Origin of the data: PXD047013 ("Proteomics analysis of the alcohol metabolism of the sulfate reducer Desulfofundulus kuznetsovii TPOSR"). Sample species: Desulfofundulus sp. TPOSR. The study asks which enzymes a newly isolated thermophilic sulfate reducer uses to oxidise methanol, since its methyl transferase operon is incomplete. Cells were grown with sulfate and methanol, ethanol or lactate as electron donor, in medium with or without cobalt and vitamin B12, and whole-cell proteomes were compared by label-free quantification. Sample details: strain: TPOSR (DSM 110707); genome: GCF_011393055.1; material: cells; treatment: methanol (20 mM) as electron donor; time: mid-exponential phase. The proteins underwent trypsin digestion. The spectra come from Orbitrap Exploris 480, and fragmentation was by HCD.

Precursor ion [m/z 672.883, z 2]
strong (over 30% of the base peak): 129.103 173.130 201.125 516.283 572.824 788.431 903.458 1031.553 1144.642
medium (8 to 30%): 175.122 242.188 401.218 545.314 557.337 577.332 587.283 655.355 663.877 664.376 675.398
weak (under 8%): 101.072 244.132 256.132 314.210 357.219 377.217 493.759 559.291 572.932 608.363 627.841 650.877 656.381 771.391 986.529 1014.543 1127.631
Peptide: TVLKDNPSLTTR
Estimated confidence: very high, 99%
Modified residues: none; Bonds covered: 7 of 11; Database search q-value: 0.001; Protein: Riboflavin biosynthesis protein RibD (SAMN02745219_02869, A0A1M6KFI5); Location: 218-229; Measured neutral mass: 1343.751 Da
Peak labels:
a(2)	173.130
y(1)	175.122
b(2)	201.125
int(LK)	242.188
int(KD)	244.132
b(3)	314.210
y(3)	377.217
y(9) 2+	516.283
b(5)	557.337
y(10) 2+	572.824
y(5)	577.332
y(6)-H2O	656.381
prec-H2O 2+	663.877
prec-NH3 2+	664.376
y(7)	788.431
y(8)	903.458
y(9)	1031.553
y(10)	1144.642